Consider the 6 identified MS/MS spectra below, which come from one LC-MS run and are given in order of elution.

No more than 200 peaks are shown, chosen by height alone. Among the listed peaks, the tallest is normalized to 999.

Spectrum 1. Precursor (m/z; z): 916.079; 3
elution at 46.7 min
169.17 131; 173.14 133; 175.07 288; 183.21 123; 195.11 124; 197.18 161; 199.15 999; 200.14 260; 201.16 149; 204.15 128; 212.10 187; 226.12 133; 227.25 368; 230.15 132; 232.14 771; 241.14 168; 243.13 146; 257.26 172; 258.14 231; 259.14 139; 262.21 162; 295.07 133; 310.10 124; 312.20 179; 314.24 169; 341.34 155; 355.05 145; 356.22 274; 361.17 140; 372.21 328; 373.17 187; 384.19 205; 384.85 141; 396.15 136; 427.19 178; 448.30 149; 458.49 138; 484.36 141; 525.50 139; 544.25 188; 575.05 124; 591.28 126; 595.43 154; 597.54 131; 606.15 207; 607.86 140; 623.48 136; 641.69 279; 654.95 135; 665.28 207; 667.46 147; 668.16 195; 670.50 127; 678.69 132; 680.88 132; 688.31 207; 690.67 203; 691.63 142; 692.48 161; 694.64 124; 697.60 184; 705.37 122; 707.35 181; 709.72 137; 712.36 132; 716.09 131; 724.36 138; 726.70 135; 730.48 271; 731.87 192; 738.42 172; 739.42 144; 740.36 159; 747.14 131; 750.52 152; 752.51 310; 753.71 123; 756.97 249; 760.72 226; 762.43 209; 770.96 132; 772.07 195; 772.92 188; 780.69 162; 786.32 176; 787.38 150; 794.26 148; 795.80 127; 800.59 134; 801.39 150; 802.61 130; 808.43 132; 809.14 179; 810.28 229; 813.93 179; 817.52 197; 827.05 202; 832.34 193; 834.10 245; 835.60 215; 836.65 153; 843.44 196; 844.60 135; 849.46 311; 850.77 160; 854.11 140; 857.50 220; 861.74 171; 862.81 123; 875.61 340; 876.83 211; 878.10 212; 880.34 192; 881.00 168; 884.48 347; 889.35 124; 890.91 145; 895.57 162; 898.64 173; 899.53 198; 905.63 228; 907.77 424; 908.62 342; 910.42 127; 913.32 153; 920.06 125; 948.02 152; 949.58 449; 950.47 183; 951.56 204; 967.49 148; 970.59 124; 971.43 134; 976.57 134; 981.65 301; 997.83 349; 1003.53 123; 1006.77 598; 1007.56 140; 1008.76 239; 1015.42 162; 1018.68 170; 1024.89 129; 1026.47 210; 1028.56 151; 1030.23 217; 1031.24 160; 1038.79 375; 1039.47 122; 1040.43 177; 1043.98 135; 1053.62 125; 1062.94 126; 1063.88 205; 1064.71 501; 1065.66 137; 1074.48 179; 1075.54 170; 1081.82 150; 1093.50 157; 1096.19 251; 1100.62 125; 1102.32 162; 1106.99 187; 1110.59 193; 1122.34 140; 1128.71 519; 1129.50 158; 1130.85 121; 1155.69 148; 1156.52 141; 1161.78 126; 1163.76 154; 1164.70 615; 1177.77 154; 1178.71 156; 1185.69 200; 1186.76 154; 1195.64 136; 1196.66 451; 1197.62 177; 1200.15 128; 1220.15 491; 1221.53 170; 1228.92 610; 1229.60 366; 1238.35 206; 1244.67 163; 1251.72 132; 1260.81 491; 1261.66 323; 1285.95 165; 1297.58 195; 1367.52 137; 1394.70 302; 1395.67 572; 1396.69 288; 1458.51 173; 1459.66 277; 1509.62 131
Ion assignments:
175.07,y1 +R
232.14,y2 +G
967.49,y8
770.96,y13++
907.77,y15++ +NC[Carbamidomethyl]
981.65,y16++ +M[Oxidation]
1038.79,y17++ +N
1096.19,y18++ +D
1260.81,y21++ +EAE
227.25,b2 +LI
356.22,b3 +E
427.19,b4 +A
199.15,a2
Putative peptide: LIEAEDNM[Oxidation]NC[Carbamidomethyl]QMSNITVTYRDGR [0.95]
Chemical formula: C110H180N34O42S3
Bond coverage: 11 of 22
Protein's organism: Mus musculus
Measured neutral mass: 2745.215 Da

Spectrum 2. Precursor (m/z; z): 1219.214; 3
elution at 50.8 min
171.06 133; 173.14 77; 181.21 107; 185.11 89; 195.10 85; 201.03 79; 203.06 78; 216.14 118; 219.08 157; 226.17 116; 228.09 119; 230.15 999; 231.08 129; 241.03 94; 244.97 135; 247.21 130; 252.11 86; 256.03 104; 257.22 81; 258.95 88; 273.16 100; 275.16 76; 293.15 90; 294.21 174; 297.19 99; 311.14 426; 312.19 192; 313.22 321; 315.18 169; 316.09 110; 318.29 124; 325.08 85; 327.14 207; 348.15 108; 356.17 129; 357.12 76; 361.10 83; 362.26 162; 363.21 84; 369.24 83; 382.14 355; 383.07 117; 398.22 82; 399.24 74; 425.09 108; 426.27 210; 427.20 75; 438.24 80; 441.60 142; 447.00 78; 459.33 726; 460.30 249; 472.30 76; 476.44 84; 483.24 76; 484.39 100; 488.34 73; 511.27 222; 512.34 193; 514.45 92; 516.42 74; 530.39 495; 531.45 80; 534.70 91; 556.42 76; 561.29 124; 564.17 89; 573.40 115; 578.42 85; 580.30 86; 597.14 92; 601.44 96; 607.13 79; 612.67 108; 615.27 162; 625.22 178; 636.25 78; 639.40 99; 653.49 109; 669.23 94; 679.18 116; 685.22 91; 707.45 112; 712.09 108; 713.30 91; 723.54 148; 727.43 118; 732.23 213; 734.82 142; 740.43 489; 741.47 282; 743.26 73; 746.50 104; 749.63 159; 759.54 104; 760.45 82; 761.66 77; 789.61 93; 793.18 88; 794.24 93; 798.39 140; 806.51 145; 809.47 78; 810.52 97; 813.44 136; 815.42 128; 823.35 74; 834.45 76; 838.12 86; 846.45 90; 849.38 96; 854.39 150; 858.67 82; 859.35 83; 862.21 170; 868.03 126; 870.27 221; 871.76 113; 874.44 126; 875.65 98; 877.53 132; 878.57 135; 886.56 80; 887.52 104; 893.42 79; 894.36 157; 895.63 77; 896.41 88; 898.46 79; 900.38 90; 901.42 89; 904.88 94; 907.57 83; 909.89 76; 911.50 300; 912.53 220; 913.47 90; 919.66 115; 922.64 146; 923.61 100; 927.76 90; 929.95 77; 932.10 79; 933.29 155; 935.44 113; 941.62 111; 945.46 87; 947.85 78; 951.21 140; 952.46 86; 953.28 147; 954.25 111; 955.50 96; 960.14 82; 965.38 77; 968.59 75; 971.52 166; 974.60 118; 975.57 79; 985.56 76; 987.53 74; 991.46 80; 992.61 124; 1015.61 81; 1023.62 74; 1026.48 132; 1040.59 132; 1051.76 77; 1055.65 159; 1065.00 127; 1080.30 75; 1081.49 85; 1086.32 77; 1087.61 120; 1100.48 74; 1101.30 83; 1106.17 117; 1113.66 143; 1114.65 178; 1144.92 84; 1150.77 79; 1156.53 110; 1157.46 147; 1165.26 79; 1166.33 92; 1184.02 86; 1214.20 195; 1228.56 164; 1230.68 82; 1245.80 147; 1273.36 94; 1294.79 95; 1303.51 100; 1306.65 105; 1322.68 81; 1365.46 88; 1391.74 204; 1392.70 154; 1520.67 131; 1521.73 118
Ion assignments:
275.16,y2 +KK
362.26,y3 +S
459.33,y4 +P
230.15,y4++
530.39,y5 +A
740.43,y7 +PI
911.50,y9 +GN
1113.66,y11 +SD
1228.56,y12 +D
1391.74,y13 +Y
1520.67,y14 +E
874.44,y16++ +NL
932.10,y17++ +D
311.14,b2 +YM[Oxidation]
382.14,b3 +A
511.27,b4 +E
625.22,b5 +N
313.22,b5++
823.35,b7 +PT
894.36,b8 +A
987.53,y18-H2O++
293.15,b2-H2O
483.24,a4
383.07,b3 13C
460.30,y4 13C
531.45,y5 13C
741.47,y7 13C
912.53,y9 13C
1392.70,y13 13C
1521.73,y14 13C
Putative peptide: YM[Oxidation]AENPTAGVVQEEEEDNLEYDSDGNPIAPSKK [0.99]
Chemical formula: C154H235N39O62S
Bond coverage: 18 of 32
Protein's organism: Mus musculus
Measured neutral mass: 3654.620 Da

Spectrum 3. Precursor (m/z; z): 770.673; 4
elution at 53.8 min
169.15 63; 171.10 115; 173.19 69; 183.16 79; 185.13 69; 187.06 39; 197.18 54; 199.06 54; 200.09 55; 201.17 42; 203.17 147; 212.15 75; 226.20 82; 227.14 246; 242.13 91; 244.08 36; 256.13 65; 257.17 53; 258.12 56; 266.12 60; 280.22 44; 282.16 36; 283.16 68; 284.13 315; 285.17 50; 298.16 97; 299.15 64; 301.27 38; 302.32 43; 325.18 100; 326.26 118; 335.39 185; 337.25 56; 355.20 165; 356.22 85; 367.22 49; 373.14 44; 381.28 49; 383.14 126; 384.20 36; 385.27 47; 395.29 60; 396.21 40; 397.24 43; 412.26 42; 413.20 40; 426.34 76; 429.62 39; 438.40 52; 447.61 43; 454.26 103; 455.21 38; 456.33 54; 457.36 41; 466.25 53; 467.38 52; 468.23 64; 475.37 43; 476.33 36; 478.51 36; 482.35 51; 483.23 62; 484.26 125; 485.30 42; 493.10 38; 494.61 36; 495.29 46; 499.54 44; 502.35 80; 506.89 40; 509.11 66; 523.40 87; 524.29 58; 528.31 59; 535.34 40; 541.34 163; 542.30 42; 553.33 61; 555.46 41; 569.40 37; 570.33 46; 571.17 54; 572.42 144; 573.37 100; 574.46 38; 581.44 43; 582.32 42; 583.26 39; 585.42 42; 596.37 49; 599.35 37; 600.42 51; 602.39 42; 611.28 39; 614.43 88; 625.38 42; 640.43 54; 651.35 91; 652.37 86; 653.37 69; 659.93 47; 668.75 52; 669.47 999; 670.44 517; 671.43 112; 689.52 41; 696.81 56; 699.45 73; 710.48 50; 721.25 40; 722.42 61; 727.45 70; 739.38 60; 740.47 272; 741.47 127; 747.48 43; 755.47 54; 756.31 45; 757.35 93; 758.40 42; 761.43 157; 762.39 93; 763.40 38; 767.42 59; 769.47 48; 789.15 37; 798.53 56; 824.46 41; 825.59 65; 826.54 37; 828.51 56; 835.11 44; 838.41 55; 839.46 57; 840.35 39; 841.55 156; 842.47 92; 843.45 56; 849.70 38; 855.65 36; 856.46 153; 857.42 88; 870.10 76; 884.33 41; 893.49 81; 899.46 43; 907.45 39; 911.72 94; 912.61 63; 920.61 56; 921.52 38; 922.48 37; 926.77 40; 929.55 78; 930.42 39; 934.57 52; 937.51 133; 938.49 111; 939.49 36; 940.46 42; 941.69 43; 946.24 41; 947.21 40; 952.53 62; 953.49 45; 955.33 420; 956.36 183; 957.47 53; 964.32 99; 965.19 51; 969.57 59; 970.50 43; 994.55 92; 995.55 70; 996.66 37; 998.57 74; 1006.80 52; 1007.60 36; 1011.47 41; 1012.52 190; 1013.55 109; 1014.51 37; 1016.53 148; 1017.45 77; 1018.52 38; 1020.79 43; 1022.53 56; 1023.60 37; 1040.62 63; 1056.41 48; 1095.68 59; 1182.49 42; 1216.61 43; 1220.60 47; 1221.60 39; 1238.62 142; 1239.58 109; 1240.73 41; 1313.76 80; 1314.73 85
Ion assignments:
475.37,y4
572.42,y5 +P
669.47,y6 +P
335.39,y6++
740.47,y7 +A
841.55,y8 +T
969.57,y9 +Q
1040.62,y10 +A
614.43,b6
761.43,b7 +F
929.55,b9 +PA
1016.53,b10 +S
1313.76,b13 +PSI
964.32,b19++
171.10,b2-H2O
242.13,b3-H2O
911.72,b18-H2O++
955.33,b19-H2O++
670.44,y6 13C
741.47,y7 13C
762.39,b7 13C
842.47,y8 13C
930.42,b9 13C
970.50,y9 13C
1017.45,b10 13C
Putative peptide: TSAPKEFPASPSIKPVTTSLAQTAPPSLQK [0.99]
Chemical formula: C138H227N35O44
Bond coverage: 13 of 29
Protein's organism: Mus musculus
Measured neutral mass: 3078.663 Da

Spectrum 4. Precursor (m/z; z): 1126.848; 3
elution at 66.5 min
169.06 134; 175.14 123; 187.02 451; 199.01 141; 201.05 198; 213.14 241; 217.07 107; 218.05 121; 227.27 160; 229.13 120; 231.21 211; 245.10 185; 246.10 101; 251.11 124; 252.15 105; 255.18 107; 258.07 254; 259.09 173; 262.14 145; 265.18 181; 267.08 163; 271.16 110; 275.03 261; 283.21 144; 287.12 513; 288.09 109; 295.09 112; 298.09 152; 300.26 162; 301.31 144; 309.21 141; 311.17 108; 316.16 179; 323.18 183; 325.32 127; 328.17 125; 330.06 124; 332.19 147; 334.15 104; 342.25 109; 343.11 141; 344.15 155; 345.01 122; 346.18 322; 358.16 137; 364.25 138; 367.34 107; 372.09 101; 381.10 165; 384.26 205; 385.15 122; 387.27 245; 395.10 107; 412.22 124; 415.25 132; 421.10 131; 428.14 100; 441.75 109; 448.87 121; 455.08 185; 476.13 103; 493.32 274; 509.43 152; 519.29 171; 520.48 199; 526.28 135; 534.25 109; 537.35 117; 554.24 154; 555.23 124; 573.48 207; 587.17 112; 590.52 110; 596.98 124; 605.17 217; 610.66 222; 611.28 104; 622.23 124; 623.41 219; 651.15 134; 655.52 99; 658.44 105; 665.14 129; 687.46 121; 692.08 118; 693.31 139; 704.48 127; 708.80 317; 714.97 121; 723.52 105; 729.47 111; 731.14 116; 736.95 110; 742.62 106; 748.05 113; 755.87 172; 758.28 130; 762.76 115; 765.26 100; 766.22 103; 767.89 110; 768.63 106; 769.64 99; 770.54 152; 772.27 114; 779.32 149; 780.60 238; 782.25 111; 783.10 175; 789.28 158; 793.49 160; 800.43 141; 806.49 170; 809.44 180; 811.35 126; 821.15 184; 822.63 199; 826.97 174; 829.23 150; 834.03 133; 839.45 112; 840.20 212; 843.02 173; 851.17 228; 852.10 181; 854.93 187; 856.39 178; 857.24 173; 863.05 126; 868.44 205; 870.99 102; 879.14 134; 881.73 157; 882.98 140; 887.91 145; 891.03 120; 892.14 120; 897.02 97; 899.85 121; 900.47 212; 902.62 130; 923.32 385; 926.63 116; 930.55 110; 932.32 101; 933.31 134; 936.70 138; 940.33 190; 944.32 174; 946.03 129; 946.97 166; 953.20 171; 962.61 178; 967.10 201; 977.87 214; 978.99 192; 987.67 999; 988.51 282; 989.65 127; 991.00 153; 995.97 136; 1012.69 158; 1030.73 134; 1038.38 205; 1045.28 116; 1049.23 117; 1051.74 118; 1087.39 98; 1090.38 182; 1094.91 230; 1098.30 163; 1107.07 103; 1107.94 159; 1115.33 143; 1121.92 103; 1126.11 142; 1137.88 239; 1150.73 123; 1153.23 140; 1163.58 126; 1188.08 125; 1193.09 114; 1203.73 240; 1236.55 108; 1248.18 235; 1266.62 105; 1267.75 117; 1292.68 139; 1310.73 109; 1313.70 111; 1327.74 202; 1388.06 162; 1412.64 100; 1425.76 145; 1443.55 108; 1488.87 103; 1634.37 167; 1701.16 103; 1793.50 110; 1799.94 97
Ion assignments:
218.05,y2 +AK
346.18,y4 +AG
493.32,y5 +F
622.23,y6 +E
923.32,y9 +GED
1038.38,y10 +D
987.67,y18++
187.02,b2 +GE
258.07,b3 +A
287.12,b6++ +AED
809.44,b15++
1443.55,b26++
201.05,y2-NH3
328.17,y4-H2O
169.06,b2-H2O
Putative peptide: GEAAEDLC[Carbamidomethyl]EMALDPDLLLLRDDGEDEFAGAK [0.90]
Chemical formula: C142H224N36O55S2
Bond coverage: 11 of 30
Protein's organism: Mus musculus
Measured neutral mass: 3377.522 Da

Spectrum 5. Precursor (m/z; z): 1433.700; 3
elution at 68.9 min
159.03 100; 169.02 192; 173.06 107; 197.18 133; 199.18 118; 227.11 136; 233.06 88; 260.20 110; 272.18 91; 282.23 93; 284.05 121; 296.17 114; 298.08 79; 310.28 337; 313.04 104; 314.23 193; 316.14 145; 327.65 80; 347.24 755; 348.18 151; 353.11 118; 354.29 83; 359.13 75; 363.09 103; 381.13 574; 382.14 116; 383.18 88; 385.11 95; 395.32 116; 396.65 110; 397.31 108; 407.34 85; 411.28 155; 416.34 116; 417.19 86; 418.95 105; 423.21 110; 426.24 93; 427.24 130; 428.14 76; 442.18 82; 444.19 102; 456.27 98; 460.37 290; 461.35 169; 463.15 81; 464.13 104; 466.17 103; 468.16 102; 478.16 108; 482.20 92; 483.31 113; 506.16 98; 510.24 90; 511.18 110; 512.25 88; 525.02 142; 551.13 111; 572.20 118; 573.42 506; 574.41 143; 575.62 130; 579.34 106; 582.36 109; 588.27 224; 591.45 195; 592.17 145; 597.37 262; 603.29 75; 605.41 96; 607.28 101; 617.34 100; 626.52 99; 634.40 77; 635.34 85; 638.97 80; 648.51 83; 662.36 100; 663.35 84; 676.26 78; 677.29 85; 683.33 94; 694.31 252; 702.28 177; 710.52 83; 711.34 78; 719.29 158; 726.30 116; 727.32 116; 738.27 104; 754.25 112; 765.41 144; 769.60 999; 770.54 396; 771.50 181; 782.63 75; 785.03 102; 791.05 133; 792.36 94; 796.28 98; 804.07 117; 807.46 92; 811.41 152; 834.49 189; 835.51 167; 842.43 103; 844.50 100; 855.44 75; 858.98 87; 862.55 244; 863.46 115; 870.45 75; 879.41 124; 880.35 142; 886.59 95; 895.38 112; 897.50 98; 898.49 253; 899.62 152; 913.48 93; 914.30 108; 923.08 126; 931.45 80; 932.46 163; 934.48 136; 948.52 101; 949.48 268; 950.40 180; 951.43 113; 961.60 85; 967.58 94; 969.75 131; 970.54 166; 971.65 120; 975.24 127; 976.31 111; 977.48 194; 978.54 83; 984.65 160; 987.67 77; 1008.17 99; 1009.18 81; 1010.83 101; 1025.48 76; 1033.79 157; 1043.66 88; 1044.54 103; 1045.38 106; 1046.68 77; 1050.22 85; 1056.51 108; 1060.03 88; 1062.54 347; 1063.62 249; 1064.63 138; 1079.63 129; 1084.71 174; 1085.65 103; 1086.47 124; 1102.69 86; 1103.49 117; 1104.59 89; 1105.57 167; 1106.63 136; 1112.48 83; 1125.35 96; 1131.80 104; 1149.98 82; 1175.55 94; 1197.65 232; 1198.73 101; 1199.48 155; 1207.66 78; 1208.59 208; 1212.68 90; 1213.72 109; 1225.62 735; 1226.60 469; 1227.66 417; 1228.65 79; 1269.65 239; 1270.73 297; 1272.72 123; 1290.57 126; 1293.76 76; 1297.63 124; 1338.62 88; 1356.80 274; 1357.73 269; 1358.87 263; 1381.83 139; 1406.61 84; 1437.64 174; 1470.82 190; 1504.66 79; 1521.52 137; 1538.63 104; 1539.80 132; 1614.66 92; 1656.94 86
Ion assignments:
260.20,y2 +LK
347.24,y3 +S
460.37,y4 +I
573.42,y5 +L
769.60,y7 +PV
1084.71,y10 +DAE
1212.68,y11 +Q
1269.65,y12 +G
1356.80,y13 +S
444.19,b4
591.45,b5 +F
834.49,b7 +QD
949.48,b8 +D
1062.54,b9 +L
1225.62,b10 +Y
1437.64,b12 +PD
199.18,b2-NH3
426.24,b4-H2O
427.24,b4-NH3
931.45,b8-H2O
932.46,b8-NH3
1207.66,b10-H2O
1208.59,b10-NH3
159.03,immonium W
574.41,y5 13C
770.54,y7 13C
950.40,b8 13C
1063.62,b9 13C
1085.65,y10 13C
1226.60,b10 13C
1357.73,y13 13C
Putative peptide: KSDLFQDDLYPDTPGPEPALEADEWLSGQDAEPVLISLK [0.99]
Chemical formula: C193H292N44O67
Bond coverage: 16 of 38
Protein's organism: Mus musculus
Measured neutral mass: 4298.078 Da

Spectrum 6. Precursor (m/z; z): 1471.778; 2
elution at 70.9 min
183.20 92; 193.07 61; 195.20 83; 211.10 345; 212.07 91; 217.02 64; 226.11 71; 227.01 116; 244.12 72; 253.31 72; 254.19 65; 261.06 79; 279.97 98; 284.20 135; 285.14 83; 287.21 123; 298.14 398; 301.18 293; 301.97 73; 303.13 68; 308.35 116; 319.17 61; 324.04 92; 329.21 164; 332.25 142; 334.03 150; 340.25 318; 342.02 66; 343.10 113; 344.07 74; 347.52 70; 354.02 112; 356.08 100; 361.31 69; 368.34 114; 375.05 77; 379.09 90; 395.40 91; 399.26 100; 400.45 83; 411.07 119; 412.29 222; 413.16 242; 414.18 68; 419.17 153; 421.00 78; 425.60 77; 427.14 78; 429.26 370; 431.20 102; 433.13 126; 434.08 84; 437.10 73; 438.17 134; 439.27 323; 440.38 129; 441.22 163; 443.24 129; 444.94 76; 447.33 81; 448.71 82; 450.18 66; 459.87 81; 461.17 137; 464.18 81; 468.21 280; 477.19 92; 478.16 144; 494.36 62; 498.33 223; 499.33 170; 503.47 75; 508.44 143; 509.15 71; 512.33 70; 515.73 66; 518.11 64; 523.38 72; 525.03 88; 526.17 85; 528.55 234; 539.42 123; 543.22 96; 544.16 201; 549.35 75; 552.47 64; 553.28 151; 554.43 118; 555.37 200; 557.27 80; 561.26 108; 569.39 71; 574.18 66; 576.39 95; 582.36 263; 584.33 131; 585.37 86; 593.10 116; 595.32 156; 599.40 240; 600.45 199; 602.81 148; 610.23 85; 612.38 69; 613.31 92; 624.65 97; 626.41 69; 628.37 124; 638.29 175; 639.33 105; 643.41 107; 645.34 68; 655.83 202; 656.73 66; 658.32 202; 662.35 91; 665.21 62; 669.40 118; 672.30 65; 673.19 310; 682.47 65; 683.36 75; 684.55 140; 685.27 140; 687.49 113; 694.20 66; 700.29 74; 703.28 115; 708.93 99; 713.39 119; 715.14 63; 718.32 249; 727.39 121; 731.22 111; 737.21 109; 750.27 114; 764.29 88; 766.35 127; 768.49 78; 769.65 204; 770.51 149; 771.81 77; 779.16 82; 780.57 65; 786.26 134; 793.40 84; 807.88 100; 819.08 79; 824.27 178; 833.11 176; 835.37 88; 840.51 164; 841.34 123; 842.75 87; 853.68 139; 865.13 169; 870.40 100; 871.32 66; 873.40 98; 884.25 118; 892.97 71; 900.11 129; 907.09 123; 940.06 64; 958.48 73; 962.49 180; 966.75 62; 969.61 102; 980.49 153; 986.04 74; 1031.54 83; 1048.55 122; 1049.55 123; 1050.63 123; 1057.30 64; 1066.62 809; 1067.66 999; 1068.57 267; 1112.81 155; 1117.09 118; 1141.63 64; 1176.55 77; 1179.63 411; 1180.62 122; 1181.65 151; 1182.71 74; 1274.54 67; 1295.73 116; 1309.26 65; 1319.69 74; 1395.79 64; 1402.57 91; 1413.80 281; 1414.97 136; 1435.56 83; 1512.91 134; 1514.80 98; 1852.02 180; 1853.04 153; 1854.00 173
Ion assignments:
244.12,y2 +PK
301.18,y3 +G
429.26,y4 +Q
599.40,y6 +AV
840.51,y9 +AGL
969.61,y10 +E
1066.62,y11 +P
1179.63,y12 +L
1413.80,y14 +SF
1512.91,y15 +V
1852.02,y18 +PLE
329.21,b4
544.16,b7 +SGA
718.32,b9 +SS
226.11,y2-H2O
284.20,y3-NH3
582.36,y6-NH3
1048.55,y11-H2O
1049.55,y11-NH3
1395.79,y14-H2O
613.31,b8-H2O
700.29,b9-H2O
1180.62,y12 13C
1414.97,y14 13C
1853.04,y18 13C
Putative peptide: GSALSGASSPLYPLEVSFLPEAGLAVQGPK [0.99]
Chemical formula: C134H212N32O42
Bond coverage: 14 of 29
Protein's organism: Mus musculus
Measured neutral mass: 2941.541 Da

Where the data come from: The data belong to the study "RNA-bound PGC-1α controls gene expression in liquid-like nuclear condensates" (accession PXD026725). Derived from Mus musculus. The protease here was trypsin. Fragments were measured at unit resolution, so match them within 0.5 m/z.